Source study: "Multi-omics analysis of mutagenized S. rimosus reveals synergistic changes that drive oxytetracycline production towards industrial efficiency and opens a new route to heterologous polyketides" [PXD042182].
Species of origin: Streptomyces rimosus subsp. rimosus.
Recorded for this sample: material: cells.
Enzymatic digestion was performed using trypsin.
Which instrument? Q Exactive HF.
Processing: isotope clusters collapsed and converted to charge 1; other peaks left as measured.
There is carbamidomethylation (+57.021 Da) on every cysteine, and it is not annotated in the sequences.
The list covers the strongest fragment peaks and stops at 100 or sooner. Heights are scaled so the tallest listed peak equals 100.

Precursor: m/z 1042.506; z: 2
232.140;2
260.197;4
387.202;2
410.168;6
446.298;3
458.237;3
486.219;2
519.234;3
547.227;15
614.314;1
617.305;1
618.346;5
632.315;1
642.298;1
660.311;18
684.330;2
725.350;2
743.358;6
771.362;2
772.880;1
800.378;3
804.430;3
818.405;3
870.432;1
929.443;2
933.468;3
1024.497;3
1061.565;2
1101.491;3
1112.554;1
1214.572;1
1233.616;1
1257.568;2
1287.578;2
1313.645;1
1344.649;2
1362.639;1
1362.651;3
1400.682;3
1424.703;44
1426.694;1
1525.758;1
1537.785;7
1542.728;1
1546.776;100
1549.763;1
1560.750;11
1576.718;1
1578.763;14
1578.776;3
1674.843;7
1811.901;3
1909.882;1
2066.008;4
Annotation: y3 = 387.202 | b3 = 410.168 | y4 = 458.237 | a4 = 519.234 | b4 = 547.227 | a5 = 632.315 | b5-H2O = 642.298 | b5 = 660.311 | y6 = 684.330 | y7 = 771.362 | y8 = 870.432 | y10 = 1112.554 | b10 = 1214.572 | b11 = 1313.645 | b12 = 1400.682 | y13 = 1424.703 | y14 = 1537.785 | y15 = 1674.843 | y16 = 1811.901 | b17 = 1909.882
ID: (+42.01)-TEHHLPSQLEVSPEAPDR 99%
PTMs: acetylation on the N-terminus; Molecular formula: C89H138N26O32; Bonds covered: 11 of 17; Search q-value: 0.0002; Species: Streptomyces rimosus